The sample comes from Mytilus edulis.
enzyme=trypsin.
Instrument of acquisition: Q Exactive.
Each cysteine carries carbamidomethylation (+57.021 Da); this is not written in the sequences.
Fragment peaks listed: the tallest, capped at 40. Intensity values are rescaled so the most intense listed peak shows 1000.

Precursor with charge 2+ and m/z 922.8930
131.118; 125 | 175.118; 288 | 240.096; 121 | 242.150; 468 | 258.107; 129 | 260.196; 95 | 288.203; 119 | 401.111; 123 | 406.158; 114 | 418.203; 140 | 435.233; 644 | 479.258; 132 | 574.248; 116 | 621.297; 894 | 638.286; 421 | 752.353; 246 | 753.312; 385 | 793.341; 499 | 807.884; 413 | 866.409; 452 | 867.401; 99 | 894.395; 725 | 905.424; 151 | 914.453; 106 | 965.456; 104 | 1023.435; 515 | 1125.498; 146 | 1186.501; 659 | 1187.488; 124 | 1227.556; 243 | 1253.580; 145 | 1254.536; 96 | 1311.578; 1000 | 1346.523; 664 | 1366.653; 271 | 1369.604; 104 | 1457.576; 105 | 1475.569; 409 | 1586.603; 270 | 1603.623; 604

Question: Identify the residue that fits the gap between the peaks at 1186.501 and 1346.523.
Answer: The residue matching the gap of 160.022 is cysteine (C) with carbamidomethylation, residue mass 160.031.

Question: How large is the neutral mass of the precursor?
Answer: A neutral mass of 1843.771 Da follows from (m/z − 1.00728) × 2.

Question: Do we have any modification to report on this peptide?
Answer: No.

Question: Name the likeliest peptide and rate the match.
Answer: LQQECYETGDGEPYR (prob. 99%)

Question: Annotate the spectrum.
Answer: 621.297 (y5) | 894.395 (y8) | 1346.523 (y11) | 1186.501 (y10) | 435.233 (y3) | 1603.623 (y13) | 1023.435 (y9) | 793.341 (y7) | 242.150 (b2) | 1475.569 (y12) | 175.118 (y1) | 1586.603 (y13-NH3) | 418.203 (y3-NH3) | 258.107 (int QE) | 240.096 (int QE-H2O) | 1457.576 (y12-H2O)

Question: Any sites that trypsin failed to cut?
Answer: It has none.

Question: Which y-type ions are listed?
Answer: y1, y3, y5, y7, y8, y9, y10, y11, y12 and y13.

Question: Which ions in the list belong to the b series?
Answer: b2.

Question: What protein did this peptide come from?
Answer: GIT2 (MEDL_49878, A0A8S3TUU6), residues 564 to 578.